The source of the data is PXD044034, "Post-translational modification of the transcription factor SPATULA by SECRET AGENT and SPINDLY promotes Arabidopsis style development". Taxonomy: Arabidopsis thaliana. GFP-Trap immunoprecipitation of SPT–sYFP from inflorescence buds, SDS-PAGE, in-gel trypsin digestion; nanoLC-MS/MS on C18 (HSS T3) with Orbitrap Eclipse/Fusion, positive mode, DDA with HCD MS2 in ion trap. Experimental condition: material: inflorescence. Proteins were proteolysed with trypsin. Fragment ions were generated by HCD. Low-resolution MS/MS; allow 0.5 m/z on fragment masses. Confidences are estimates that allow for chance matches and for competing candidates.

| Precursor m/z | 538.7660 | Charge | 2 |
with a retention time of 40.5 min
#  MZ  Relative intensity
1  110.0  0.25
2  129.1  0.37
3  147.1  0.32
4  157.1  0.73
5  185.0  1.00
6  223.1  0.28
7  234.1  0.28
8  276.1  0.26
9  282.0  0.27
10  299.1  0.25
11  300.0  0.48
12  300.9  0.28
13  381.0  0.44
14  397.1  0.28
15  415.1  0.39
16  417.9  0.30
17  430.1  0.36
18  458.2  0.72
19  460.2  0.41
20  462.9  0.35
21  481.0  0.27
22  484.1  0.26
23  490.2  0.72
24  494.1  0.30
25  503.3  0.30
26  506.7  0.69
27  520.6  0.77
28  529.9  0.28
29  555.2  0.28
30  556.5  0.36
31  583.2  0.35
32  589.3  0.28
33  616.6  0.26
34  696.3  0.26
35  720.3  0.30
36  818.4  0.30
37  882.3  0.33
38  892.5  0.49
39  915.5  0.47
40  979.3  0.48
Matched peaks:
- 490.2: y9^2
- 979.3: y9
- 381.0: y3
- 129.1: y1-H2O
- 583.2: b6
- 882.3: y8
- 147.1: y1
- 494.1: y4
- 397.1: b4
- 529.9: precursor-H2O^2
- 234.1: y2
- 555.2: a6
- 282.0: b3
- 484.1: b5
- 696.3: b7
Best match: PPSDSVLM[Oxidation]SK (fairly confident, 90%)
Modifications: oxidation on M8
Calculated monoisotopic mass: 1075.5220 Da
Precursor mass error: -4.2 ppm
Intensity explained: 33%
Bond coverage: 9 of 9
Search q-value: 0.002
Neutral mass: 1075.517 Da
Cleavage: one end was not made by the enzyme